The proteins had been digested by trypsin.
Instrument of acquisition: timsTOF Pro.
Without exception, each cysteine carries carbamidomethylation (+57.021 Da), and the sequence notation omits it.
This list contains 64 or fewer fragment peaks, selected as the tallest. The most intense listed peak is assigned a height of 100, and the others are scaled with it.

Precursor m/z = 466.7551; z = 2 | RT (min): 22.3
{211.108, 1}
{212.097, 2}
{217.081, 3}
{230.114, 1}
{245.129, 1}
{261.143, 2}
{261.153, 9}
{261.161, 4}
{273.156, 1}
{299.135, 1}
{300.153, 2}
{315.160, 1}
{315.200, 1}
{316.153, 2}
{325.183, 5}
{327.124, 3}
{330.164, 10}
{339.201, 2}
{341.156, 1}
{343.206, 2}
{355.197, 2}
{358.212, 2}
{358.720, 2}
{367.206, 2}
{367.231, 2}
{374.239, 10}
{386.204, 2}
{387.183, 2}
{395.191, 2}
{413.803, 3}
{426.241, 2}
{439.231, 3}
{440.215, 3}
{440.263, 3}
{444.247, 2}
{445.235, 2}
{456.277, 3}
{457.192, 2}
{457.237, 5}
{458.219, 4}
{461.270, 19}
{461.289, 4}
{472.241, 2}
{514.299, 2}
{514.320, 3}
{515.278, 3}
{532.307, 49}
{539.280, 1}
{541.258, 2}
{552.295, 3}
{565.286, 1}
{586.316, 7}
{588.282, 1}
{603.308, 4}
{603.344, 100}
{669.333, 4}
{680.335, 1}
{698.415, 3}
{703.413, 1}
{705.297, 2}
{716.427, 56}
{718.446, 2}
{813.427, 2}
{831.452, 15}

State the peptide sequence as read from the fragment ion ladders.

For precursor m/z 466.7551 and charge 2+: neutral mass 931.496 Da.

y-ion ladder, read starting at the C-terminus, from H2O plus a proton (19.018):
y2 261.153: +242.135 = tentatively E + L/I, or K + N, order unknown
y3 374.239: +113.086 = L/I
y4 461.270: +87.031 = S
y5 532.307: +71.037 = A
y6 603.344: +71.037 = A
y7 716.427: +113.083 = L/I
y8 831.452: +115.025 = D
Step from the final y ion to the whole peptide (MH+): 101.05 = T

Starting from a proton (1.007), the b series reads from the N-terminus:
b2 217.081: +216.074 = tentatively D + T, or E + S, order unknown
b3 330.164: +113.083 = L/I
b5 472.241: +142.077 = perhaps A + A

From these steps alone: TDLAASL(242.135 Da). L is written for L/I.

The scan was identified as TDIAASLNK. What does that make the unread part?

The gap of 242.135 is NK, calculated 242.138.
Its calculated mass is 931.497 Da, and the precursor gives 931.496.

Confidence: 0.99
Explained peaks: 217.081 is b2+ | 230.114 is AAS internal | 261.153 is y2+ | 300.153 is DIA internal | 330.164 is b3+ | 358.720 is y7++ | 374.239 is y3+ | 386.204 is ASLN internal | 444.247 is y4-NH3+ | 461.270 is y4+ | 472.241 is b5+ | 514.299 is y5-H2O+ | 515.278 is y5-NH3+ | 532.307 is y5+ | 541.258 is b6-H2O+ | 586.316 is y6-NH3+ | 603.344 is y6+ | 698.415 is y7-H2O+ | 716.427 is y7+ | 831.452 is y8+